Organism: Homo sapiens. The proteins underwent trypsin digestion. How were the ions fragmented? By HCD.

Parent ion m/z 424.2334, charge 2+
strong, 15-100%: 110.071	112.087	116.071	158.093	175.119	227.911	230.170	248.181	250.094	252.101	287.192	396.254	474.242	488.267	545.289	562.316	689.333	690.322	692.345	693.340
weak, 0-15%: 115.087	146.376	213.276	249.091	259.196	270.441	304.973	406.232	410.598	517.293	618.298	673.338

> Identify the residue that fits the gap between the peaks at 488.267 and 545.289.
Between the peaks lies a gap of 57.022, matching glycine (G), for which the residue mass is 57.021.

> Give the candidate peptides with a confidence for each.
[+229.1629]-GSGGGQR
Certainty: 98%

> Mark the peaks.
112.087 imm R-NH3; 158.093 y1-NH3; 175.119 y1; 230.170 intact tag; 259.196 a1; 287.192 b1; 474.242 y5; 488.267 b4; 517.293 a5; 545.289 b5

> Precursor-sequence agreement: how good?
With a calculated m/z of 424.2328, the error comes to +1.4 ppm.

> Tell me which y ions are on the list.
y1 and y5.